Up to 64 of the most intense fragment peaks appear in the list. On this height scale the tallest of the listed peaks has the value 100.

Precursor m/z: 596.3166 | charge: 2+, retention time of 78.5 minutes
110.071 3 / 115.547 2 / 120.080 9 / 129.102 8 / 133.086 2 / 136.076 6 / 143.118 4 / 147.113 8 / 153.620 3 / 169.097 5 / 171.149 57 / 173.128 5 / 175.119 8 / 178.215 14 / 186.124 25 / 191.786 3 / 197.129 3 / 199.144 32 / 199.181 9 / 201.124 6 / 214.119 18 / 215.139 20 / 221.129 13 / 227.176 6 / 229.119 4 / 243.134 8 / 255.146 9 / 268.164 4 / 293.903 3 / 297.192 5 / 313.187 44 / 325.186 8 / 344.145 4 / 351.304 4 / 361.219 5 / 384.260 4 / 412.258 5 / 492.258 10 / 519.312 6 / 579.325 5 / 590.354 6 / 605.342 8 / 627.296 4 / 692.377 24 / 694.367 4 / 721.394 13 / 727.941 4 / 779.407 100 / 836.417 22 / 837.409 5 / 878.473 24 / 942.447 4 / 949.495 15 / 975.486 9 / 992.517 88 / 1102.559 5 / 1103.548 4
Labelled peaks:
ion	m/z
y1 +K	147.113
y5	519.312
y6 +A	590.354
y7 +M	721.394
y8 +D	836.417
y9 +I	949.495
b2 +EI	243.134
y1-H2O	129.102
a2	215.139
Match: EIIDMASTALK (90%)
Monoisotopic mass: 1190.6217 Da
Precursor error: -2.5 ppm
Explained intensity: 14%
Backbone bonds with an ion: 6 of 10
Protein: A-kinase anchor protein 6 (AKAP6, Q13023)
Taxon: Homo sapiens
Likely interfering peptide: VVNVSSIMSVR/2 at m/z 595.83, with y1 175.119, b2 199.144, b3 313.187, y3 361.219, b4 412.258, y4 492.258, y5 605.342, y6 692.377, y7 779.407, y8 878.473, y9 992.517

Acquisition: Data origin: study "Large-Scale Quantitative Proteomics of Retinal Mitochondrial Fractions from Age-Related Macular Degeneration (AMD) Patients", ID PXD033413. The biological source of the sample is Homo sapiens. Sample conditions: material: retinal pigment epithelium, organelle-enriched fraction; clinical group: early AMD (Minnesota Grading System stage 2). The protease used was trypsin. Tandem mass spectra were obtained on Orbitrap Fusion Lumos.